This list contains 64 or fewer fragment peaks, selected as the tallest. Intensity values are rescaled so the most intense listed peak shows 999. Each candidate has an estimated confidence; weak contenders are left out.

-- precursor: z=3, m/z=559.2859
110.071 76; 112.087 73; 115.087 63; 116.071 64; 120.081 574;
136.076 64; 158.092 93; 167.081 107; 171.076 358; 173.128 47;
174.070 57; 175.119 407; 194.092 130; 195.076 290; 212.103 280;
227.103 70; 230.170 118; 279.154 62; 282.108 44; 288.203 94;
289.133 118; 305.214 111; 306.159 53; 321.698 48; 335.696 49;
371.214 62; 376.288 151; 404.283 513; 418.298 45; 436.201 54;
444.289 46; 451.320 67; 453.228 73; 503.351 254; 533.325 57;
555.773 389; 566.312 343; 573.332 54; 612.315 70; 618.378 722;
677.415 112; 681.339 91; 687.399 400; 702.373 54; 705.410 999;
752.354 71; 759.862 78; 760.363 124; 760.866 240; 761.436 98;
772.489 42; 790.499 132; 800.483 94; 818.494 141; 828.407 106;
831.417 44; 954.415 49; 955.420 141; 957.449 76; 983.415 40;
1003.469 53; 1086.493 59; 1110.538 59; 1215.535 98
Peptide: (tmtpro)-REEEFDLFMR
Posterior probability: 99%
Modified residues: a TMTpro tag on the N-terminus | Calculated monoisotopic mass: 1674.8360 Da | Error: -0.1 ppm | Backbone bonds with an ion: 9 of 9 | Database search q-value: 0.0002 | Species: Homo sapiens | Observed mass: 1674.836 Da | Order not fixed by the main ion series: none
Annotation: immonium F at 120.081 | y1 at 175.119 | b6(2+) at 555.773 | y4 at 566.312 | y2-NH3 at 289.133 | whole tag at 305.214 | y6 at 828.407 | y9 at 1215.535 | y1-NH3 at 158.092 | y5 at 681.339 | y7 at 957.449 | y3 at 453.228 | immonium R-NH3 at 112.087 | b7(2+) at 612.315 | b6 at 1110.538 | y8 at 1086.493 | b3-NH3 at 702.373 | b2-NH3 at 573.332 | y3-NH3 at 436.201 | y2 at 306.159 | b4-NH3 at 831.417

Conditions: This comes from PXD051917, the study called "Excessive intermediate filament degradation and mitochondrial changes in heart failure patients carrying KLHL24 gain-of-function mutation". Species: Homo sapiens. The protease used was trypsin. Instrument used: Orbitrap Exploris 480. Fragmentation used: HCD.